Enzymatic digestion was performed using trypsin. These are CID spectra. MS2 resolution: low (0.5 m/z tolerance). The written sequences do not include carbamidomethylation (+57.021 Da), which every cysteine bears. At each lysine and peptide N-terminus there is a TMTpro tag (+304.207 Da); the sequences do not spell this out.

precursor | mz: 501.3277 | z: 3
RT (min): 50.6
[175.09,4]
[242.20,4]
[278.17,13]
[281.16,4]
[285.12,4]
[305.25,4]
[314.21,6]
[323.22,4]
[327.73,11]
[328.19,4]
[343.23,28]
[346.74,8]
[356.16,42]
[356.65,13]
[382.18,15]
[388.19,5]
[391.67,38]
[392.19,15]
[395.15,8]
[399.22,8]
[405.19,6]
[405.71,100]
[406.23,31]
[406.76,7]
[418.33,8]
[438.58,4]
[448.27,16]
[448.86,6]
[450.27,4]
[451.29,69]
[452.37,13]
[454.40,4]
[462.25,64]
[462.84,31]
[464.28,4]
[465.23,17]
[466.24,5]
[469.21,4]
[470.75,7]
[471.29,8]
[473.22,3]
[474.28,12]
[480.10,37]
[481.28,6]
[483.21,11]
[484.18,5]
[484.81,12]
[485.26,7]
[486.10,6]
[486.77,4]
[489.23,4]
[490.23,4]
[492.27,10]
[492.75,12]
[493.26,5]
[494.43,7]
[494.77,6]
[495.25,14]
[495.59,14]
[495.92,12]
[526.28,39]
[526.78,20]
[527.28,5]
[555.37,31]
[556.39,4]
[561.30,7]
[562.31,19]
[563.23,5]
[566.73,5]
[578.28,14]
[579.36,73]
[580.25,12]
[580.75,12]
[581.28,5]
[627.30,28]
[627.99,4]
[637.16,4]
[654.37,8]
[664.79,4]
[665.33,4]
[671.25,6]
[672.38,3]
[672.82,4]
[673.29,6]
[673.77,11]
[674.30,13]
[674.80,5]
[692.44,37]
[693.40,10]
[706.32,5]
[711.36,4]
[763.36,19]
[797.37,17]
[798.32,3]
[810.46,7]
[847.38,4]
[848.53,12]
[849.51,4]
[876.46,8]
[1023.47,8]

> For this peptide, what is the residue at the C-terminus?
The residue is lysine (K).

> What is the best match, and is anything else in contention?
LHVGVLQK (confident, 99%)

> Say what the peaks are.
b2++ = 278.17 | b3++ = 327.73 | b4++ = 356.16 | b5++ = 405.71 | b1 = 418.33 | y1 = 451.29 | y1 isotope = 452.37 | b6++ = 462.25 | y6++ = 474.28 | parent-H2O+++ = 495.59 | b7++ = 526.28 | b2 = 555.37 | b2 isotope = 556.39 | y2-NH3 = 562.31 | y2-NH3 isotope = 563.23 | y2 = 579.36 | y2 isotope = 580.25 | b3 = 654.37 | y3 = 692.44 | y3 isotope = 693.40 | b4 = 711.36 | b5 = 810.46 | y5 = 848.53 | y5 isotope = 849.51

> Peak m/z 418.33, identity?
m/z 418.33: b1, the first residue (L), charge 1+.

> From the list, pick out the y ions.
y1, y2, y3, y5 and y6.

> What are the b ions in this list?
b1, b2, b3, b4, b5, b6 and b7.